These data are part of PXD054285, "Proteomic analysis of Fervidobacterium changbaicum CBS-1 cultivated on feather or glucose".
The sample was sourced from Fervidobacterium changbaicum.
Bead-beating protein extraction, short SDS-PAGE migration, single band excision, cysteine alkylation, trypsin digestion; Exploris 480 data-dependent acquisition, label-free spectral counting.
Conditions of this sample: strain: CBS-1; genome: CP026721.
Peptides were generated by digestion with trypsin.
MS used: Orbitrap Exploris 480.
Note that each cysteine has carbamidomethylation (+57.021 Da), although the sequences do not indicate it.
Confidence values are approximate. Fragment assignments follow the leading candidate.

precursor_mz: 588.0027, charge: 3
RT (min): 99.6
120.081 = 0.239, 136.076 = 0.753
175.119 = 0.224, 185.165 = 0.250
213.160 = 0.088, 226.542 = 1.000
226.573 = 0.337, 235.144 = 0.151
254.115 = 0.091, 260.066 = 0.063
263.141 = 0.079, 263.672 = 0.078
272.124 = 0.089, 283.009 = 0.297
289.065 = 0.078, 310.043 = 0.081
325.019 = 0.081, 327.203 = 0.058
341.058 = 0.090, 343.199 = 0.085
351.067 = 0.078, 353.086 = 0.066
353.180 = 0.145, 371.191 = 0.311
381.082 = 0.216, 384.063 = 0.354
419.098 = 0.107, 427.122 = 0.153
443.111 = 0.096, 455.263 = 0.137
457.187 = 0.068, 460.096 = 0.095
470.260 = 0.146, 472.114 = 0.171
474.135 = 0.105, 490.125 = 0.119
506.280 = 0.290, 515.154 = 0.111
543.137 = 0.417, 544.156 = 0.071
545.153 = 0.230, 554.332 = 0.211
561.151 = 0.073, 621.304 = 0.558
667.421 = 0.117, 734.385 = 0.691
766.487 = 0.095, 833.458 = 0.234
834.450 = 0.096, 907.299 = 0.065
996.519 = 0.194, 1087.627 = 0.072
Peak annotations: 175.119 y1 | 506.280 y4 | 621.304 y5 | 734.385 y6 | 833.458 y7 | 996.519 y8 | 213.160 b2 | 455.263 b4 | 554.332 b5 | 667.421 b6 | 766.487 b7 | 185.165 a2 | 327.203 int. NVL | 136.076 immonium Y
Best match: IVQNVLVYVLDMSLR
Match probability: 99%
Formula: C80H136N20O22S | Share of listed intensity explained: 39% | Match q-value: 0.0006 | Neutral mass: 1760.986 Da